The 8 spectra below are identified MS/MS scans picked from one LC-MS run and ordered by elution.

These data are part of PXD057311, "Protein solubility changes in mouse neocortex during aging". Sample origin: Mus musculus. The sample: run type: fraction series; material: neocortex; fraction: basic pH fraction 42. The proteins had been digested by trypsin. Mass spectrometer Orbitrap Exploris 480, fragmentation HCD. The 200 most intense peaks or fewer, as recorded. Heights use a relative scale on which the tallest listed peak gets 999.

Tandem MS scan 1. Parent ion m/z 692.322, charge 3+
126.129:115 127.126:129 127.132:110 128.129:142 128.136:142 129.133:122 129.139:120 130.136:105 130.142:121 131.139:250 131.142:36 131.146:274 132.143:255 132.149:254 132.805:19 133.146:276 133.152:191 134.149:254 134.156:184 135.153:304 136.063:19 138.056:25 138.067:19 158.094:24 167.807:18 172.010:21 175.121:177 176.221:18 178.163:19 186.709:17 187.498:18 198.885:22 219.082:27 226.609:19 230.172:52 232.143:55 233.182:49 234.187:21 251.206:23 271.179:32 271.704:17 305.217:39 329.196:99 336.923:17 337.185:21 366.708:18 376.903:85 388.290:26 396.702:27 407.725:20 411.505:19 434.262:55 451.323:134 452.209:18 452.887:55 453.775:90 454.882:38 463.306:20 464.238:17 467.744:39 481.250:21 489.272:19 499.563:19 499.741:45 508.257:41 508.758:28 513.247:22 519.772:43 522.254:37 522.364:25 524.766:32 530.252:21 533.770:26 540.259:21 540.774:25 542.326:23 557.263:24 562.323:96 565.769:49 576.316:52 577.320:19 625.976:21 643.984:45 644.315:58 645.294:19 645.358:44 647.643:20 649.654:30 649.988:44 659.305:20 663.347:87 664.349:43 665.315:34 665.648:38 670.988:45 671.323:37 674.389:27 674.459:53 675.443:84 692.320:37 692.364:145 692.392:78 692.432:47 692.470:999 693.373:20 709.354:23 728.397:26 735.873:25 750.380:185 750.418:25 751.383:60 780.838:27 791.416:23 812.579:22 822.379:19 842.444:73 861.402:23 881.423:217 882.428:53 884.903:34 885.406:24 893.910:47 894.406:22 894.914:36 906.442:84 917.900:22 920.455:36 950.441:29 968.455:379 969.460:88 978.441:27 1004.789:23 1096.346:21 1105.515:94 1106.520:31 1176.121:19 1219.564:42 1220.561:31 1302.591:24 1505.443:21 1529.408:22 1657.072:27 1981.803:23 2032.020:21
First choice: [+304.2071]-EQM[+15.9949]M[+15.9949]NHSMSSGSGSLR, 99%
Share of listed intensity explained: 57%
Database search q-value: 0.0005
Taxon: Mus musculus
Order taken from the database: G11-L15
Interpreted peaks: 126.13 is reporter ion; 127.13 is reporter ion; 127.13 is reporter ion; 128.13 is reporter ion; 128.14 is reporter ion; 129.13 is reporter ion; 129.14 is reporter ion; 130.14 is reporter ion; 130.14 is reporter ion; 131.14 is reporter ion; 131.14 is reporter ion; 131.15 is reporter ion; 132.14 is reporter ion; 132.15 is reporter ion; 133.15 is reporter ion; 133.15 is reporter ion; 134.15 is reporter ion; 134.16 is reporter ion; 135.15 is reporter ion; 158.09 is y(1)-NH3; 175.12 is y(1); 271.18 is y(2)-NH3; 305.22 is cleaved tag; 434.26 is b(1); 562.32 is b(2); 576.32 is y(6); 577.32 is y(6) iso1; 645.36 is b(3)-CH4SO; 663.35 is y(7); 664.35 is y(7) iso1; 670.99 is prec-CH4SO+++; 671.32 is prec-CH4SO+++ iso1; 692.32 is prec+++; 709.35 is b(3); 750.38 is y(8); 751.38 is y(8) iso1; 881.42 is y(9); 882.43 is y(9) iso1; 906.44 is b(5)-CH4SO; 950.44 is y(10)-H2O; 968.46 is y(10); 969.46 is y(10) iso1; 1105.52 is y(11); 1106.52 is y(11) iso1; 1219.56 is y(12); 1220.56 is y(12) iso1; 1302.59 is y(13)-CH4SO

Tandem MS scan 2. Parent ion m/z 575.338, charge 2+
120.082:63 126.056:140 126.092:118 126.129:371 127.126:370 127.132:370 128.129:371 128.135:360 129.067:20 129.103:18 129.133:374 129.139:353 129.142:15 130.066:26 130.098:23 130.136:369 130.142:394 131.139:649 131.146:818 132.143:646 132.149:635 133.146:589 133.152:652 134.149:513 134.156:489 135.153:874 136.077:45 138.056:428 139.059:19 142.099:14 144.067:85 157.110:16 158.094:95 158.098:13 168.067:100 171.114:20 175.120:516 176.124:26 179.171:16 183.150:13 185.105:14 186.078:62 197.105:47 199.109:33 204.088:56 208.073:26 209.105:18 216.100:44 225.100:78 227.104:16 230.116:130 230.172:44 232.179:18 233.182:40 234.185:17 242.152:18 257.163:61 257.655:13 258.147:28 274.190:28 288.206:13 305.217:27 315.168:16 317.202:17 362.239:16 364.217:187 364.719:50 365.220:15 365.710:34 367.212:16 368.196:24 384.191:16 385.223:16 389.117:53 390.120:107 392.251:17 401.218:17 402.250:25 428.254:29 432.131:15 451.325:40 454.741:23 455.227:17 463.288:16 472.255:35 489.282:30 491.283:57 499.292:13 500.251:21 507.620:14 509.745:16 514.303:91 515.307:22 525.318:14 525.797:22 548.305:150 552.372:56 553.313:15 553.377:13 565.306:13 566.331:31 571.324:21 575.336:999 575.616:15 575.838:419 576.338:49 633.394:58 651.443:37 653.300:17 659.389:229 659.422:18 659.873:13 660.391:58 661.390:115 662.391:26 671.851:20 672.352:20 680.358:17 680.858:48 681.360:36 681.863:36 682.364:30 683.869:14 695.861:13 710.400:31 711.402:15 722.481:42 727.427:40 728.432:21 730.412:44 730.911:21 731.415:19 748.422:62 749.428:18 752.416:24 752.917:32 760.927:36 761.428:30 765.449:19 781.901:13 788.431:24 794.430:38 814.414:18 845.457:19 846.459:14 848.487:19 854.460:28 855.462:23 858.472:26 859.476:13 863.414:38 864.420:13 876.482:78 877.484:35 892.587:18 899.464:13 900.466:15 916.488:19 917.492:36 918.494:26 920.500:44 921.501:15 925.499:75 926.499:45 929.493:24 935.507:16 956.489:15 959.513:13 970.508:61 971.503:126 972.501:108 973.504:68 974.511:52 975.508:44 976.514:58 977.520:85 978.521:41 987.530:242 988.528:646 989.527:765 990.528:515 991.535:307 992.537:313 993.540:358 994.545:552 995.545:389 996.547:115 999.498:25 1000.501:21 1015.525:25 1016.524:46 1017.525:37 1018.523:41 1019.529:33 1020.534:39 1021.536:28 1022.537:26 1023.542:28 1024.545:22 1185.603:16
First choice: [+304.2071]-GEGISQVR, 99%
Share of listed intensity explained: 57%
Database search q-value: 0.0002
Taxon: Mus musculus
Order taken from the database: none
Interpreted peaks: 126.13 is reporter ion; 127.13 is reporter ion; 127.13 is reporter ion; 128.13 is reporter ion; 128.14 is reporter ion; 129.13 is reporter ion; 129.14 is reporter ion; 129.14 is reporter ion; 130.14 is reporter ion; 130.14 is reporter ion; 131.14 is reporter ion; 131.15 is reporter ion; 132.14 is reporter ion; 132.15 is reporter ion; 133.15 is reporter ion; 133.15 is reporter ion; 134.15 is reporter ion; 134.16 is reporter ion; 135.15 is reporter ion; 157.11 is y(1)-H2O; 158.09 is y(1)-NH3; 175.12 is y(1); 176.12 is y(1) iso1; 257.16 is y(2)-NH3; 274.19 is y(2); 305.22 is cleaved tag; 362.24 is b(1); 385.22 is y(3)-NH3; 402.25 is y(3); 463.29 is a(2); 472.26 is y(4)-NH3; 489.28 is y(4); 491.28 is b(2); 548.31 is b(3); 566.33 is prec-H2O++; 575.34 is prec++; 575.84 is prec++ iso1; 576.34 is prec++ iso2; 633.39 is a(4); 659.39 is y(6); 660.39 is y(6) iso1; 661.39 is b(4); 662.39 is b(4) iso1; 730.41 is b(5)-H2O; 731.42 is b(5)-H2O iso1; 748.42 is b(5); 749.43 is b(5) iso1; 788.43 is y(7); 848.49 is a(6); 858.47 is b(6)-H2O; 859.48 is b(6)-H2O iso1; 876.48 is b(6); 877.48 is b(6) iso1

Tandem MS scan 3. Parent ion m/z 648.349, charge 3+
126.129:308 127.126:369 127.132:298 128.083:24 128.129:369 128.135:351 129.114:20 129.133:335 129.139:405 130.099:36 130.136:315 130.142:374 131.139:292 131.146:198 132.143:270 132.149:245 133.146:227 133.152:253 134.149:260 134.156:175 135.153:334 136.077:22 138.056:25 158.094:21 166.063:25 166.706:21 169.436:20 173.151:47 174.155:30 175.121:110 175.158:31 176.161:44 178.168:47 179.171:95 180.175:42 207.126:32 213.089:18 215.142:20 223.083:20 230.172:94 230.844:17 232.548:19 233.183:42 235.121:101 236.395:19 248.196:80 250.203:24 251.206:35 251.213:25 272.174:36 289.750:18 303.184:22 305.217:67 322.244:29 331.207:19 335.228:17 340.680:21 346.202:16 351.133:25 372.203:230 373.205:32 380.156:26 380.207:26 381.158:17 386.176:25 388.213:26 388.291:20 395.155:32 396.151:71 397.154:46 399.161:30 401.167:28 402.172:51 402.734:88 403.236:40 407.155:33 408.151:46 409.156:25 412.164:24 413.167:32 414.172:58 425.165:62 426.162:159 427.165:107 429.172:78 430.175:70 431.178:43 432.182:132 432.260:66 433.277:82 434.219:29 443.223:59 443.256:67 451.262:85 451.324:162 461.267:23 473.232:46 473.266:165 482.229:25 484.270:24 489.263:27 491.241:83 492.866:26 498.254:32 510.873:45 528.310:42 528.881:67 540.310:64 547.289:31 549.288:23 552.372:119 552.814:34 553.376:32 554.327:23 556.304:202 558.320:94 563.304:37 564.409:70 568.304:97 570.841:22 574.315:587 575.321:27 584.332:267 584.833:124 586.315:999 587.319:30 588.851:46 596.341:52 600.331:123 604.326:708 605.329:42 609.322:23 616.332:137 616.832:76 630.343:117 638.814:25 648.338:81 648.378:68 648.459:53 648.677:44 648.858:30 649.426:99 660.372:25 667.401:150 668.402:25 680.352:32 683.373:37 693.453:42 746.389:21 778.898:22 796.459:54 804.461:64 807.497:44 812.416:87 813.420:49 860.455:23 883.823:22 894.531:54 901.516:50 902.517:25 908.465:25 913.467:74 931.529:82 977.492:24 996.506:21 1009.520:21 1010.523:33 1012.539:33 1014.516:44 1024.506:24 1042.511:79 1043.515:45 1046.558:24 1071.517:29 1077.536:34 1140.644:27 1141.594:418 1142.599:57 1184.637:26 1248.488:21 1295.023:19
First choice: [+304.2071]-QYSETEPHDTK[+304.2071], 90%
Share of listed intensity explained: 43%
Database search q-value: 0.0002
Taxon: Mus musculus
Order taken from the database: none
Interpreted peaks: 126.13 is reporter ion; 127.13 is reporter ion; 127.13 is reporter ion; 128.13 is reporter ion; 128.14 is reporter ion; 129.13 is reporter ion; 129.14 is reporter ion; 130.14 is reporter ion; 130.14 is reporter ion; 131.14 is reporter ion; 131.15 is reporter ion; 132.14 is reporter ion; 132.15 is reporter ion; 133.15 is reporter ion; 133.15 is reporter ion; 134.15 is reporter ion; 134.16 is reporter ion; 135.15 is reporter ion; 136.08 is imm(Y); 305.22 is cleaved tag; 402.73 is y(4)++; 403.24 is y(4)++ iso1; 433.28 is b(1); 451.26 is y(5)++; 451.32 is y(1); 552.37 is y(2); 553.38 is y(2) iso1; 596.34 is b(2); 638.81 is b(8)++; 667.40 is y(3); 668.40 is y(3) iso1; 683.37 is b(3); 804.46 is y(4); 812.42 is b(4); 813.42 is b(4) iso1; 901.52 is y(5); 902.52 is y(5) iso1; 913.47 is b(5); 1012.54 is y(6)-H2O; 1014.52 is a(6); 1024.51 is b(6)-H2O; 1042.51 is b(6); 1043.52 is b(6) iso1

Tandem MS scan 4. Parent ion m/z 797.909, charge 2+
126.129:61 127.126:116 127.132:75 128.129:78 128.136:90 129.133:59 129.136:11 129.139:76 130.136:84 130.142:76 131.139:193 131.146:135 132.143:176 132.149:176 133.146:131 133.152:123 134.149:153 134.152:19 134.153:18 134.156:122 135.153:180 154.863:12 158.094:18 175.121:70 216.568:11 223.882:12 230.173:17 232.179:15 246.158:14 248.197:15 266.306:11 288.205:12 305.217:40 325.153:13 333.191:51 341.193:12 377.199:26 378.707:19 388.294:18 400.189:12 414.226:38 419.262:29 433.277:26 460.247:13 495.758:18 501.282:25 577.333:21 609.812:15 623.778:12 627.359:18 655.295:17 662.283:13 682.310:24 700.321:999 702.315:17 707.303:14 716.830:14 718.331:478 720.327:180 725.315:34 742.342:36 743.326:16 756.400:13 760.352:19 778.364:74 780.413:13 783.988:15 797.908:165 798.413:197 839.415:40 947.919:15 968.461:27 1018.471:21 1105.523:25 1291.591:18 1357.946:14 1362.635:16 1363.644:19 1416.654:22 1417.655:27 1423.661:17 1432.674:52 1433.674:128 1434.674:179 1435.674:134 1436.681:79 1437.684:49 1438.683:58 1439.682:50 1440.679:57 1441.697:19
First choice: [+304.2071]-QGHEAYVEMAR, 90%
Share of listed intensity explained: 47%
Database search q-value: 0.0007
Taxon: Mus musculus
Order taken from the database: V7-E8
Interpreted peaks: 126.13 is reporter ion; 127.13 is reporter ion; 127.13 is reporter ion; 128.13 is reporter ion; 128.14 is reporter ion; 129.13 is reporter ion; 129.14 is reporter ion; 129.14 is reporter ion; 130.14 is reporter ion; 130.14 is reporter ion; 131.14 is reporter ion; 131.15 is reporter ion; 132.14 is reporter ion; 132.15 is reporter ion; 133.15 is reporter ion; 133.15 is reporter ion; 134.15 is reporter ion; 134.15 is reporter ion; 134.15 is reporter ion; 134.16 is reporter ion; 135.15 is reporter ion; 158.09 is y(1)-NH3; 175.12 is y(1); 246.16 is y(2); 305.22 is cleaved tag; 377.20 is y(3); 414.23 is b(5)++; 433.28 is b(1); 495.76 is b(6)++; 609.81 is b(8)++; 627.36 is b(3); 756.40 is b(4); 797.91 is prec++; 798.41 is prec++ iso1; 839.42 is y(7); 968.46 is y(8); 1105.52 is y(9)

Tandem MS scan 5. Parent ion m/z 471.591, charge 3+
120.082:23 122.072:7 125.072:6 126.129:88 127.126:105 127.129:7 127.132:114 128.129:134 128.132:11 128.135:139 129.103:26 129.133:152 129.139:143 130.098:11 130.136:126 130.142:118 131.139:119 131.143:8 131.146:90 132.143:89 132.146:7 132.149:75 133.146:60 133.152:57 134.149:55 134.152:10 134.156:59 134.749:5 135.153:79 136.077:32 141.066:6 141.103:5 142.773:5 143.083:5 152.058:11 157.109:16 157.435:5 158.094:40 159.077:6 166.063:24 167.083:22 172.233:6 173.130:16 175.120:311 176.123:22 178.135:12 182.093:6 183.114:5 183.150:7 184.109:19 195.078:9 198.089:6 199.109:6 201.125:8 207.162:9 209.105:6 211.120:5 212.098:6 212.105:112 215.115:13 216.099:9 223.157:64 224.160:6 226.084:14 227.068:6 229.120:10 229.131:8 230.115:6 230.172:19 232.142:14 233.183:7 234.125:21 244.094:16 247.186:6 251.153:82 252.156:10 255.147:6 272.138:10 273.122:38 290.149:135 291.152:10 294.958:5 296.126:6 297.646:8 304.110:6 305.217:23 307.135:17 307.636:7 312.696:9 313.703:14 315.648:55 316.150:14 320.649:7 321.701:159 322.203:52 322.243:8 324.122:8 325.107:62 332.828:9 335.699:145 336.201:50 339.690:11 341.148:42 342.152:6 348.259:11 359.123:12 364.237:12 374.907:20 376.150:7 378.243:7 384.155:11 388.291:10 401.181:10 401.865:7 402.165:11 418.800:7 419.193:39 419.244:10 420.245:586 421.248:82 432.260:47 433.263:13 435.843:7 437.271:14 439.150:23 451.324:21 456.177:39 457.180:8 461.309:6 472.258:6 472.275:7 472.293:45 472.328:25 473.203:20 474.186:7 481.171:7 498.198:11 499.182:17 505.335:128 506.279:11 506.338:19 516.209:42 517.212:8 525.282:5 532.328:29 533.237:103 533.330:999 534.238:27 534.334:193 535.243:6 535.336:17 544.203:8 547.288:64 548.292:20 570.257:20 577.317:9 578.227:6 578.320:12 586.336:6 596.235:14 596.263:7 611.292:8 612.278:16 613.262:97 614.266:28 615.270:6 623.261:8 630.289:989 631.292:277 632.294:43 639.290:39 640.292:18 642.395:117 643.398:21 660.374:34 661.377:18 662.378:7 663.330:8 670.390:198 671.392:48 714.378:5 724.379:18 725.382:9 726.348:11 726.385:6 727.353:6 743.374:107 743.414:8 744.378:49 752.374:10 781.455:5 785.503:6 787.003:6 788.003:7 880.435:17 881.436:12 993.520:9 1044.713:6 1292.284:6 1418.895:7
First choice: [+304.2071]-DLHIPNEDR, 99%
Share of listed intensity explained: 82%
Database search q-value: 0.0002
Taxon: Mus musculus
Order taken from the database: none
Interpreted peaks: 126.13 is reporter ion; 127.13 is reporter ion; 127.13 is reporter ion; 127.13 is reporter ion; 128.13 is reporter ion; 128.13 is reporter ion; 128.14 is reporter ion; 129.13 is reporter ion; 129.14 is reporter ion; 130.14 is reporter ion; 130.14 is reporter ion; 131.14 is reporter ion; 131.14 is reporter ion; 131.15 is reporter ion; 132.14 is reporter ion; 132.15 is reporter ion; 132.15 is reporter ion; 133.15 is reporter ion; 133.15 is reporter ion; 134.15 is reporter ion; 134.15 is reporter ion; 134.16 is reporter ion; 135.15 is reporter ion; 157.11 is y(1)-H2O; 158.09 is y(1)-NH3; 175.12 is y(1); 176.12 is y(1) iso1; 184.11 is internal-PN-CO; 212.11 is internal-PN; 216.10 is internal-NE-CO; 223.16 is internal-LH-CO; 224.16 is internal-LH-CO iso1; 226.08 is internal-NE-H2O; 244.09 is internal-NE; 251.15 is internal-LH; 252.16 is internal-LH iso1; 272.14 is y(2)-H2O; 273.12 is y(2)-NH3; 290.15 is y(2); 291.15 is y(2) iso1; 305.22 is cleaved tag; 307.14 is y(5)-NH3++; 307.64 is y(5)-NH3++ iso1; 315.65 is y(5)++; 316.15 is y(5)++ iso1; 335.70 is b(3)++; 336.20 is b(3)++ iso1; 341.15 is internal-PNE; 342.15 is internal-PNE iso1; 359.12 is internal-NED; 364.24 is internal-LHI; 401.18 is y(3)-H2O; 402.17 is y(3)-NH3; 419.19 is y(3); 420.25 is b(1); 421.25 is b(1) iso1; 456.18 is internal-PNED; 457.18 is internal-PNED iso1; 505.34 is a(2); 506.34 is a(2) iso1; 516.21 is y(4)-NH3; 517.21 is y(4)-NH3 iso1; 533.24 is y(4); 533.33 is b(2); 534.24 is y(4) iso1; 534.33 is b(2) iso1; 535.24 is y(4) iso2; 535.34 is b(2) iso2; 612.28 is y(5)-H2O; 613.26 is y(5)-NH3; 614.27 is y(5)-NH3 iso1; 615.27 is y(5)-NH3 iso2; 630.29 is y(5); 631.29 is y(5) iso1; 632.29 is y(5) iso2; 642.40 is a(3); 643.40 is a(3) iso1; 670.39 is b(3); 671.39 is b(3) iso1; 726.35 is y(6)-NH3; 727.35 is y(6)-NH3 iso1; 743.37 is y(6); 744.38 is y(6) iso1; 880.44 is y(7); 881.44 is y(7) iso1; 993.52 is y(8)

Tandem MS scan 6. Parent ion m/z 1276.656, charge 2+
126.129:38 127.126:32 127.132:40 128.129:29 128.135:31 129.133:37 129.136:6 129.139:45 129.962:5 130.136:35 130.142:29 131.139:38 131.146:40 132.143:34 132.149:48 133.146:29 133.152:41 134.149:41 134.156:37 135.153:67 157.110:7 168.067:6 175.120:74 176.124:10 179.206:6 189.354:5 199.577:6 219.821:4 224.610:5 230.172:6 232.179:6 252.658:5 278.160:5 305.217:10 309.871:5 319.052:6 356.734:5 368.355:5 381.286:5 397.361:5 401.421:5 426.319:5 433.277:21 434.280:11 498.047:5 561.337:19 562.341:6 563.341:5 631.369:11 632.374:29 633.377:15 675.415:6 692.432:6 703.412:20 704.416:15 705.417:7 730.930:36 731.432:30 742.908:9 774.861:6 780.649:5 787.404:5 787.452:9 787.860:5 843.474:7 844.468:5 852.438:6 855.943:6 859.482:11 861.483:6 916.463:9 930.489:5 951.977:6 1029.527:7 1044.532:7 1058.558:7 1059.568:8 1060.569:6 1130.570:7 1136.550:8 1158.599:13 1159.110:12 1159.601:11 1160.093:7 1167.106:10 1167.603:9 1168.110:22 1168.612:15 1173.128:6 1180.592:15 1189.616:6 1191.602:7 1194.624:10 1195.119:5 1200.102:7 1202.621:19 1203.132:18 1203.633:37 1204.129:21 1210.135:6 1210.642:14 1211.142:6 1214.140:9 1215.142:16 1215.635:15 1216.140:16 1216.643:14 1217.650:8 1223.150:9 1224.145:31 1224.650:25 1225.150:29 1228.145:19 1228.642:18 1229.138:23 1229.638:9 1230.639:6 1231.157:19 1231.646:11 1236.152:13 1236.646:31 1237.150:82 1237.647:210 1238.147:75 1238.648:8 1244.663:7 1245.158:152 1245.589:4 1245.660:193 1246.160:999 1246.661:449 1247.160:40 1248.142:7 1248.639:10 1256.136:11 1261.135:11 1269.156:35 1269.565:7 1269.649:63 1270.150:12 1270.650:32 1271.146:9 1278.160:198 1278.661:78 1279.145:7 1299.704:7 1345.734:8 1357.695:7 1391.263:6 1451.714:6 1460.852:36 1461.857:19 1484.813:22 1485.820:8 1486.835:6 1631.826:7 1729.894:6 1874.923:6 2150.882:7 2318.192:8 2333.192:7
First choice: [+304.2071]-QQAAM[+15.9949]GSQGNLSAEVEQATRR, 90%
Share of listed intensity explained: 21%
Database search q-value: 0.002
Taxon: Mus musculus
Order taken from the database: M5-S12, A13-E14, V15-E16, Q17-R20
Interpreted peaks: 126.13 is reporter ion; 127.13 is reporter ion; 127.13 is reporter ion; 128.13 is reporter ion; 128.14 is reporter ion; 129.13 is reporter ion; 129.14 is reporter ion; 129.14 is reporter ion; 130.14 is reporter ion; 130.14 is reporter ion; 131.14 is reporter ion; 131.15 is reporter ion; 132.14 is reporter ion; 132.15 is reporter ion; 133.15 is reporter ion; 133.15 is reporter ion; 134.15 is reporter ion; 134.16 is reporter ion; 135.15 is reporter ion; 157.11 is y(1)-H2O; 175.12 is y(1); 176.12 is y(1) iso1; 305.22 is cleaved tag; 433.28 is b(1); 434.28 is b(1) iso1; 561.34 is b(2); 562.34 is b(2) iso1; 631.37 is y(5); 632.37 is b(3); 633.38 is b(3) iso1; 675.42 is a(4); 703.41 is b(4); 704.42 is b(4) iso1; 705.42 is b(4) iso2; 843.47 is b(6)-CH4SO; 859.48 is y(7); 1058.56 is b(8)-CH4SO; 1059.57 is y(9); 1060.57 is y(9) iso1; 1180.59 is b(20)-H2O++; 1244.66 is prec-CH4SO++

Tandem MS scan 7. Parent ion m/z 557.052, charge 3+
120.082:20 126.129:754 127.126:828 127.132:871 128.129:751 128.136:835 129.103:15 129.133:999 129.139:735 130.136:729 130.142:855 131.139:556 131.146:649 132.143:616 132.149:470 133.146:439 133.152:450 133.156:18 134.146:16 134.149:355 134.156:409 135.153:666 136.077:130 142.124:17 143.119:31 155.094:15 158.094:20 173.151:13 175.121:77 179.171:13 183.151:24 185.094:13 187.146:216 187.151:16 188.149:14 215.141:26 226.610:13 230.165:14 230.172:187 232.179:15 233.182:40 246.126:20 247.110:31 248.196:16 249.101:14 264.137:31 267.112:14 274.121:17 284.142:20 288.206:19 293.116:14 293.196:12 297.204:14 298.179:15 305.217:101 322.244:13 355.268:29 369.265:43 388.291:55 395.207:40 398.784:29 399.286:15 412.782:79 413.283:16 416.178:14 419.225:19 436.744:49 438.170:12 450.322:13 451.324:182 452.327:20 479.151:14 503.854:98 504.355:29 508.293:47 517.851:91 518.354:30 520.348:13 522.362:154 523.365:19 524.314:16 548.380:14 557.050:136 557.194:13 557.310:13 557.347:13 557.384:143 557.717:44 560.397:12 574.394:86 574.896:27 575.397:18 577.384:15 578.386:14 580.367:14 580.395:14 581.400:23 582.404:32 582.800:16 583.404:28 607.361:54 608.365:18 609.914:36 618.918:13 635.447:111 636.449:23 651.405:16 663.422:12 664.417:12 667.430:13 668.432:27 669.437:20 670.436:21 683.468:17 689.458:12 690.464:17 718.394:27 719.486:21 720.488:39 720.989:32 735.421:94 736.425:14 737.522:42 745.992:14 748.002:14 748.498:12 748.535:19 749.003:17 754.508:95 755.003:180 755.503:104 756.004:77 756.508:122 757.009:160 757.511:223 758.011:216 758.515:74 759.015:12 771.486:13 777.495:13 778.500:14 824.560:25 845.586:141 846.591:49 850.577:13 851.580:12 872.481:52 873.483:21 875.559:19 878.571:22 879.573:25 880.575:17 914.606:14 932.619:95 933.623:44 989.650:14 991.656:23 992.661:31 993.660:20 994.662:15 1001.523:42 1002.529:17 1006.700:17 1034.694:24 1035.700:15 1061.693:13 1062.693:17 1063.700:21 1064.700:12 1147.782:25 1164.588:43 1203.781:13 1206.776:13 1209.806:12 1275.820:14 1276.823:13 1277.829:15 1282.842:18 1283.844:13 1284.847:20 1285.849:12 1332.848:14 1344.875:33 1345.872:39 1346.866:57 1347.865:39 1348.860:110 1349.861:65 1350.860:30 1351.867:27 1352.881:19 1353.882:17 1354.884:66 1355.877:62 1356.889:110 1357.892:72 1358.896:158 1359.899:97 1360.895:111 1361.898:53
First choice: [+304.2071]-K[+304.2071]SPLLAK[+304.2071], 99%
Share of listed intensity explained: 71%
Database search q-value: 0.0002
Taxon: Mus musculus
Order taken from the database: none
Interpreted peaks: 126.13 is reporter ion; 127.13 is reporter ion; 127.13 is reporter ion; 128.13 is reporter ion; 128.14 is reporter ion; 129.13 is reporter ion; 129.14 is reporter ion; 130.14 is reporter ion; 130.14 is reporter ion; 131.14 is reporter ion; 131.15 is reporter ion; 132.14 is reporter ion; 132.15 is reporter ion; 133.15 is reporter ion; 133.15 is reporter ion; 133.16 is reporter ion; 134.15 is reporter ion; 134.15 is reporter ion; 134.16 is reporter ion; 135.15 is reporter ion; 298.18 is internal-SPL; 305.22 is cleaved tag; 369.27 is b(1)++; 412.78 is b(2)++; 413.28 is b(2)++ iso1; 451.32 is y(1); 452.33 is y(1) iso1; 504.36 is y(2)-H2O; 517.85 is b(4)++; 518.35 is b(4)++ iso1; 522.36 is y(2); 523.37 is y(2) iso1; 557.05 is prec+++; 574.39 is b(5)++; 574.90 is b(5)++ iso1; 575.40 is b(5)++ iso2; 609.91 is b(6)++; 635.45 is y(3); 636.45 is y(3) iso1; 737.52 is b(1); 748.54 is y(4); 824.56 is b(2); 845.59 is y(5); 846.59 is y(5) iso1; 914.61 is y(6)-H2O; 932.62 is y(6); 933.62 is y(6) iso1; 1006.70 is a(4); 1034.69 is b(4); 1035.70 is b(4) iso1; 1147.78 is b(5)

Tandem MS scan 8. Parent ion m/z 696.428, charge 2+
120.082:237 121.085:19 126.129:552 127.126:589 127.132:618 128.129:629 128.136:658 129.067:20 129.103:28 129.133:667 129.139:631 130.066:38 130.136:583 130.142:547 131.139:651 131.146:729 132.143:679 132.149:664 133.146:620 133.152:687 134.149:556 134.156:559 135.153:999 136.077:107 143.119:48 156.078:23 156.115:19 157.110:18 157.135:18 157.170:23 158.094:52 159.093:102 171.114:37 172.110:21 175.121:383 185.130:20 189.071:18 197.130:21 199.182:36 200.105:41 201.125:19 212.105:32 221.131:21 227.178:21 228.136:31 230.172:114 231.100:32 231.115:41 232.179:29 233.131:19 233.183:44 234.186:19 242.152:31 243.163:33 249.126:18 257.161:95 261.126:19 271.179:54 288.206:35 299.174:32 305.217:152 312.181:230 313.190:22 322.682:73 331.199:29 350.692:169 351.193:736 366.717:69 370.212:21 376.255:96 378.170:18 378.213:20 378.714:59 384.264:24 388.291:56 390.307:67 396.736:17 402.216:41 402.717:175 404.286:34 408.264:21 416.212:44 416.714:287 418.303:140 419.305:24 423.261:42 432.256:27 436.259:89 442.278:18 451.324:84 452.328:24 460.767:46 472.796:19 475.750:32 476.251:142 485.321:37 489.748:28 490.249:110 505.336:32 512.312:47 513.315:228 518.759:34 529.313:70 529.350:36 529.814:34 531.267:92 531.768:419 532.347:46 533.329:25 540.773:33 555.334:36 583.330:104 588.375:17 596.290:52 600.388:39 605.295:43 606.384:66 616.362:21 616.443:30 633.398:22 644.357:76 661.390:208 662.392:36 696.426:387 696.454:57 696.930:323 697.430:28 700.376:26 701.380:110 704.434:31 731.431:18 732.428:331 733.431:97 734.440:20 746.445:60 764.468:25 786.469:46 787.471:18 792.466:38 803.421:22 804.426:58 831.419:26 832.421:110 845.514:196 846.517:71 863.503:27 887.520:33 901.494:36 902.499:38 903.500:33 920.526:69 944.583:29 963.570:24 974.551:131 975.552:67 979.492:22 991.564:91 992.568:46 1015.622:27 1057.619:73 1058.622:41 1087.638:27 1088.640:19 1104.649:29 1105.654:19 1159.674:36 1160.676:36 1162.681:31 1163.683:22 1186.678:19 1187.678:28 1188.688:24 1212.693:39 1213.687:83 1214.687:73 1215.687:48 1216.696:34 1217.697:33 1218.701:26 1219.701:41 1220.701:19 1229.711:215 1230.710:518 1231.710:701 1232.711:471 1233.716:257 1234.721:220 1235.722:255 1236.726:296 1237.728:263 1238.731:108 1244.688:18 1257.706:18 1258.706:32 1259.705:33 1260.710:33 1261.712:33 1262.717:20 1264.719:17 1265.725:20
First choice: [+304.2071]-LSTWAGALLR, 90%
Share of listed intensity explained: 55%
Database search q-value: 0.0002
Taxon: Mus musculus
Order taken from the database: none
Interpreted peaks: 126.13 is reporter ion; 127.13 is reporter ion; 127.13 is reporter ion; 128.13 is reporter ion; 128.14 is reporter ion; 129.13 is reporter ion; 129.14 is reporter ion; 130.14 is reporter ion; 130.14 is reporter ion; 131.14 is reporter ion; 131.15 is reporter ion; 132.14 is reporter ion; 132.15 is reporter ion; 133.15 is reporter ion; 133.15 is reporter ion; 134.15 is reporter ion; 134.16 is reporter ion; 135.15 is reporter ion; 157.11 is y(1)-H2O; 158.09 is y(1)-NH3; 159.09 is imm(W); 175.12 is y(1); 271.18 is y(2)-NH3; 288.21 is y(2); 305.22 is cleaved tag; 384.26 is y(3)-NH3; 390.31 is a(1); 418.30 is b(1); 419.31 is b(1) iso1; 505.34 is b(2); 529.35 is y(5); 588.38 is b(3)-H2O; 600.39 is y(6); 606.38 is b(3); 696.43 is prec++; 696.93 is prec++ iso1; 697.43 is prec++ iso2; 764.47 is a(4); 786.47 is y(7); 787.47 is y(7) iso1; 792.47 is b(4); 863.50 is b(5); 887.52 is y(8); 920.53 is b(6); 963.57 is a(7); 974.55 is y(9); 975.55 is y(9) iso1; 991.56 is b(7); 992.57 is b(7) iso1; 1104.65 is b(8); 1105.65 is b(8) iso1